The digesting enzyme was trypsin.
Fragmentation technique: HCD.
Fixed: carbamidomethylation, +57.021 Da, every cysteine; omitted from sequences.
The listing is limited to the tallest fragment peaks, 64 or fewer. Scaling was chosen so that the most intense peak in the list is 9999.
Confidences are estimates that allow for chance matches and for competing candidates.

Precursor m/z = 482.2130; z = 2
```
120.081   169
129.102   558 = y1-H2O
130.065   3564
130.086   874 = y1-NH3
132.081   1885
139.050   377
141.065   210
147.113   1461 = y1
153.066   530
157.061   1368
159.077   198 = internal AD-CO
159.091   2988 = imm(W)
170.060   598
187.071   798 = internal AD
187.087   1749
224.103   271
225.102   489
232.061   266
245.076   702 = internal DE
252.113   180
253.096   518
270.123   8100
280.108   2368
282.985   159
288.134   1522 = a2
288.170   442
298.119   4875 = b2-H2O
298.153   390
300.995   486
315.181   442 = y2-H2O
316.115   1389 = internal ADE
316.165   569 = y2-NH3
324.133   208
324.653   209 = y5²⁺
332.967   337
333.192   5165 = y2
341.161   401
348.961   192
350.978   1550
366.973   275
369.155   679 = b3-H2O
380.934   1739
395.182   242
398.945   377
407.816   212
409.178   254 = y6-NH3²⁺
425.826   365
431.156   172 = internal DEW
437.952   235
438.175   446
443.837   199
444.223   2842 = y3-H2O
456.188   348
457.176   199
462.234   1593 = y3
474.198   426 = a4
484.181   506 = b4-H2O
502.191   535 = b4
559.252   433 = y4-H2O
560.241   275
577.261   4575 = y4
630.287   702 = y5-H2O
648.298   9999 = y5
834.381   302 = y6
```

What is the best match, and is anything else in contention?
EWADEWK, very high

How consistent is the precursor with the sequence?
The error is -2.0 ppm, given a calculated m/z of 482.2140.

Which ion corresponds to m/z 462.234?
m/z 462.234 is labelled y3, which refers to the last 3 residues (EWK), charge 1+.

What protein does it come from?
Protein CBFA2T2 (CBFA2T2, O43439), residues 343 to 349.

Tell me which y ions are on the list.
y1, y2, y3, y4, y5 and y6.